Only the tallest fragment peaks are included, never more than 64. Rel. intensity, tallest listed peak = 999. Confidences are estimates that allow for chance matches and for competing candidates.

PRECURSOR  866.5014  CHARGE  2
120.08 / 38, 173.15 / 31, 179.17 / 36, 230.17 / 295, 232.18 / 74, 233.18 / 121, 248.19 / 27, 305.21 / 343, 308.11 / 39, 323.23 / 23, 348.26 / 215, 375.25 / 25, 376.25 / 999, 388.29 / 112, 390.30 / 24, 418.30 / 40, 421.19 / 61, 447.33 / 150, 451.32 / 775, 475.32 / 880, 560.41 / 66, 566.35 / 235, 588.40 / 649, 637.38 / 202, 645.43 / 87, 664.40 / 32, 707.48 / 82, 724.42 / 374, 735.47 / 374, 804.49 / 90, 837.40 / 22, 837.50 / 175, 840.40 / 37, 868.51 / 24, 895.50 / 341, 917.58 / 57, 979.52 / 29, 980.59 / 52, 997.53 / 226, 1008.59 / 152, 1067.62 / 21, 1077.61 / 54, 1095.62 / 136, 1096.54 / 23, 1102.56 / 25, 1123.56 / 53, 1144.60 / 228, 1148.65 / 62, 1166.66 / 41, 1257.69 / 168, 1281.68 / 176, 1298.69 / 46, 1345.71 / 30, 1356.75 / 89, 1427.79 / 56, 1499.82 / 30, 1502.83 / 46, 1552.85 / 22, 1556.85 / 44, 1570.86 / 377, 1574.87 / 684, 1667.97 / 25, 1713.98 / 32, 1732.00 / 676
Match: [+304.2071]-AVLFC[+57.0215]LSADK[+304.2071]
Posterior probability: 99%
PTMs: a TMTpro tag on the N-terminus, carbamidomethylation on C5 and a TMTpro tag on K10
Formula: C66[13C]14H132N14[15N]4O21S
Theoretical neutral mass: 1730.9886 Da
Mass error: -0.2 ppm
Cleavages seen: 9 of 9
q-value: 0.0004
Organism: Python bivittatus
Measured neutral mass: 1730.988 Da
Ion assignments: immonium F at 120.08, whole tag at 305.21, internal FC[+57.0215] at 308.11, a1 at 348.26, b1 at 376.25, internal LFC[+57.0215] at 421.19, a2 at 447.33, y1 at 451.32, b2 at 475.32, a3 at 560.41, y2 at 566.35, b3 at 588.40, y3 at 637.38, a4 at 707.48, y4 at 724.42, b4 at 735.47, y5 at 837.50, b5 at 895.50, y6-H2O at 979.52, a6 at 980.59, y6 at 997.53, b6 at 1008.59, a7 at 1067.62, b7-H2O at 1077.61, b7 at 1095.62, y7 at 1144.60, b8-H2O at 1148.65, b8 at 1166.66, y8 at 1257.69, b9 at 1281.68, y9 at 1356.75, prec at 1732.00

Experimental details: Species sampled: Python bivittatus. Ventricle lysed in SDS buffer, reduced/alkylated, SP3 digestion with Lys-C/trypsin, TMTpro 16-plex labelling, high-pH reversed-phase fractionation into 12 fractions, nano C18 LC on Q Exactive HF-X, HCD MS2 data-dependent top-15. Conditions of this sample: material: heart ventricle tissue; mixed: pooled feeding timepoints (TMT multiplex). Protein digestion was performed with trypsin. Source instrument: Q Exactive HF-X. Where isotope peaks gave a fragment's charge, it was converted to its singly charged m/z.